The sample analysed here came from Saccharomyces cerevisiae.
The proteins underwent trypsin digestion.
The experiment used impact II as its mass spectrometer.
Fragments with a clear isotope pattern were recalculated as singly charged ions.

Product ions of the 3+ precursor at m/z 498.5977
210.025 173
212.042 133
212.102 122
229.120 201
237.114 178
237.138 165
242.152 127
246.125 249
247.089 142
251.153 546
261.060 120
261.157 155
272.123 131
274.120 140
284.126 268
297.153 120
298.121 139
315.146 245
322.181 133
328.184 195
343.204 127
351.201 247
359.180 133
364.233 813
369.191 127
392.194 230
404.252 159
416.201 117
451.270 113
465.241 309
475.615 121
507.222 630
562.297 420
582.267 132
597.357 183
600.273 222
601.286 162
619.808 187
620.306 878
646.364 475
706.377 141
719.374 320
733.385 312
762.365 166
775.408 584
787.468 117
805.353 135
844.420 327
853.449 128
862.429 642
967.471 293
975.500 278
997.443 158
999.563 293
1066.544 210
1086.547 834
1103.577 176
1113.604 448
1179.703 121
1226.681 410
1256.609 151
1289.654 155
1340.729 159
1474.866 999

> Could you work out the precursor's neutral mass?
M = (m/z − 1.00728) × 3 = 1492.771 Da.

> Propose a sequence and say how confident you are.
LHLQPGEVLDMNK - 99%

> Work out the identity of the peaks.
620.306 y5, 364.233 b3, 507.222 y4, 775.408 b7, 251.153 b2, 646.364 b6, 719.374 y6, 284.126 int(PGE), 392.194 y3, 328.184 int(VLD), 261.157 y2, 416.201 y7-NH3(2+)

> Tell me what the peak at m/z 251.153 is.
m/z 251.153 is due to b2, that is, the first 2 residues (LH), charge 1+.

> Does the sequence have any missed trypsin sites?
No site was missed.

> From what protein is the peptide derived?
Large ribosomal subunit protein uL15m (MRPL10, P36520), residues 147 to 159.

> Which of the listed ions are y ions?
y2, y3, y4, y5 and y6.